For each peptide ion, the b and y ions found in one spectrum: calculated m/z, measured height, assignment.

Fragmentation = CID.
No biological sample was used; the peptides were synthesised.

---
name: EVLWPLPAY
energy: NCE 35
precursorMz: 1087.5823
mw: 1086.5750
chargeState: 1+
ms2:
  342.202: 2  # b3
  350.171: 32  # y3
  463.255: 2  # y4
  528.282: 12  # b4
  560.308: 100  # y5
  625.334: 4  # b5
  738.419: 57  # b6
  746.387: 39  # y6
  835.471: 3  # b7
  859.471: 13  # y7
  906.508: 24  # b8

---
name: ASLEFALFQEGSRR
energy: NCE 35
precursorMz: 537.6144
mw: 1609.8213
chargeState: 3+
ms2:
  159.076: 2  # b2
  166.114: 1  # y2^2
  175.119: 1  # y1
  238.140: 1  # y4^2
  272.160: 1  # b3
  302.662: 1  # y5^2
  331.220: 1  # y2
  366.691: 1  # y6^2
  401.203: 5  # b4
  418.252: 1  # y3
  440.225: 5  # y7^2
  475.274: 1  # y4
  496.767: 7  # y8^2
  532.286: 12  # y9^2
  548.271: 1  # b5
  604.316: 1  # y5
  605.820: 31  # y10^2
  619.309: 1  # b6
  670.341: 73  # y11^2
  718.862: 1  # b13^2
  726.883: 100  # y12^2
  732.375: 1  # y6
  732.393: 1  # b7
  770.399: 18  # y13^2
  879.443: 1  # y7
  879.461: 1  # b8
  1007.520: 1  # b9
  1136.562: 1  # b10
  1193.584: 1  # b11

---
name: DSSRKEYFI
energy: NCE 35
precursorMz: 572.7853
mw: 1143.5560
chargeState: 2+
ms2:
  203.066: 3  # b2
  223.603: 1  # b4^2
  279.170: 18  # y2
  287.651: 1  # b5^2
  350.189: 1  # y5^2
  352.172: 3  # b6^2
  428.240: 2  # y6^2
  433.704: 14  # b7^2
  442.234: 8  # y3
  446.199: 8  # b4
  471.756: 8  # y7^2
  507.238: 98  # b8^2
  515.272: 100  # y8^2
  571.276: 1  # y4
  574.294: 5  # b5
  699.371: 4  # y5
  703.337: 29  # b6
  855.472: 1  # y6
  866.400: 36  # b7
  942.504: 4  # y7
  1013.469: 8  # b8
  1029.536: 1  # y8

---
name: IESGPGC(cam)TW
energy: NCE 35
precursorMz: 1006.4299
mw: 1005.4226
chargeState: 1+
ms2:
  306.145: 1  # y2
  330.166: 1  # b3
  387.187: 1  # b4
  466.175: 3  # y3
  484.240: 1  # b5
  523.197: 4  # y4
  541.262: 4  # b6
  620.250: 63  # y5
  677.271: 50  # y6
  701.292: 17  # b7
  764.303: 100  # y7
  802.340: 25  # b8
  893.346: 4  # y8

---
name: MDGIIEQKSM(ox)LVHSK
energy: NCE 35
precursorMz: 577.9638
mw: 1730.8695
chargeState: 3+
ms2:
  186.106: 1  # y3^2
  234.145: 1  # y2
  247.075: 7  # b2
  292.182: 1  # y5^2
  304.096: 7  # b3
  365.699: 1  # y6^2
  371.204: 15  # y3
  409.215: 1  # y7^2
  417.180: 8  # b4
  458.234: 1  # b8^2
  470.272: 2  # y4
  473.263: 4  # y8^2
  530.264: 4  # b5
  537.292: 8  # y9^2
  575.268: 1  # b10^2
  583.356: 2  # y5
  601.814: 20  # y10^2
  631.810: 1  # b11^2
  658.356: 100  # y11^2
  659.307: 26  # b6
  681.344: 1  # b12^2
  714.898: 5  # y12^2
  730.392: 2  # y6
  743.408: 55  # y13^2
  749.873: 2  # b13^2
  787.365: 1  # b7
  793.389: 4  # b14^2
  800.922: 39  # y14^2
  817.424: 2  # y7
  915.460: 1  # b8
  945.519: 2  # y8
  1002.492: 1  # b9
  1073.577: 1  # y9
  1149.528: 1  # b10
  1361.680: 1  # b12

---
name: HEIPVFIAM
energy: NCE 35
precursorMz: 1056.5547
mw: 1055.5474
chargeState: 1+
ms2:
  334.180: 1  # y3
  380.193: 11  # b3
  477.246: 1  # b4
  481.248: 3  # y4
  576.314: 9  # b5
  580.316: 1  # y5
  677.369: 66  # y6
  723.382: 53  # b6
  790.453: 22  # y7
  836.466: 100  # b7
  907.504: 68  # b8
  919.496: 1  # y8

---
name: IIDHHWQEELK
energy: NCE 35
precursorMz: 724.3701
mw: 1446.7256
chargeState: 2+
ms2:
  227.175: 1  # b2
  260.197: 17  # y2
  342.202: 4  # b3
  389.239: 6  # y3
  465.733: 5  # b7^2
  479.261: 15  # b4
  485.243: 13  # y7^2
  518.282: 14  # y4
  530.254: 3  # b8^2
  553.773: 100  # y8^2
  594.775: 44  # b9^2
  611.286: 52  # y9^2
  616.320: 26  # b5
  646.341: 17  # y5
  651.317: 65  # b10^2
  667.828: 14  # y10^2
  802.399: 13  # b6
  832.420: 49  # y6
  930.458: 14  # b7
  969.479: 52  # y7
  1059.501: 14  # b8
  1106.538: 9  # y8
  1188.543: 41  # b9
  1221.565: 18  # y9
  1301.627: 22  # b10
  1334.649: 1  # y10